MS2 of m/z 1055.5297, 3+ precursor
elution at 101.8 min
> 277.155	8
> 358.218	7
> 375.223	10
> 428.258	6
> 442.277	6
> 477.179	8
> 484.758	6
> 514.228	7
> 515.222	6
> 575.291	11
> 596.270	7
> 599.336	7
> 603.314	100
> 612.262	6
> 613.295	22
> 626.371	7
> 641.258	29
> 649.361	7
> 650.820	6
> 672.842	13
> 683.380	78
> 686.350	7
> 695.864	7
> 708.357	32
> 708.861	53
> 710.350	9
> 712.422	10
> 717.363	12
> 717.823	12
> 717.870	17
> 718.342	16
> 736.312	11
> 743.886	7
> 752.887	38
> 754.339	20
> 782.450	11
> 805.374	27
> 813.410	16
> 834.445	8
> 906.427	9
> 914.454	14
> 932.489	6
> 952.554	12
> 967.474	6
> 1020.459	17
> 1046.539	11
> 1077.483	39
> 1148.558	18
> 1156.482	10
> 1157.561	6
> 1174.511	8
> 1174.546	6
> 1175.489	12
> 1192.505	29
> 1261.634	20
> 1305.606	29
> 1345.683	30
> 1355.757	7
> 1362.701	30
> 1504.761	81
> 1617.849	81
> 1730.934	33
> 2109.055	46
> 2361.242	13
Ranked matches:
- GGVGDQVSLTAYITAALLELDGNTSDPMVEK, 99%
Formula: C136H222N34O50S
Error: +2.5 ppm
Intensity explained: 55%
Backbone bonds with an ion: 19 of 30
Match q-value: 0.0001
Neutral mass: 3163.567 Da
Matched peaks:
  603.314 y5
  1504.761 b16
  1617.849 b17
  1077.483 y10
  1730.934 b18
  1362.701 b14
  1345.683 b14-NH3
  1192.505 y11
  1305.606 y12
  805.374 y7
  613.295 b7
  1261.634 b13
  1148.558 b12
  1020.459 y9
  718.342 y6
  813.410 b9
  914.454 b10
  717.823 y13++
  1175.489 y11-NH3
  375.223 y3
  906.427 y8
  277.155 int. YI
  1174.511 y11-H2O
  596.270 b7-NH3
  514.228 b6
  967.474 b11-H2O
Apparently also in the isolation window: DYNTFITAETGLVGPSPAVR, 2+, precursor 1054.54. Ions: y4 442.277, b5 641.258, y7 683.380, b6 754.339, y8 782.450, y10 952.554

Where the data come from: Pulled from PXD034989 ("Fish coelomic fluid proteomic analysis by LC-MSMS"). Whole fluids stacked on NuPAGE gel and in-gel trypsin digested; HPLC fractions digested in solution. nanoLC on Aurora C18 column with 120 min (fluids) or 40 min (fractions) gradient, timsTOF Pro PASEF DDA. Protease used: trypsin. Mass spectrometer: timsTOF Pro.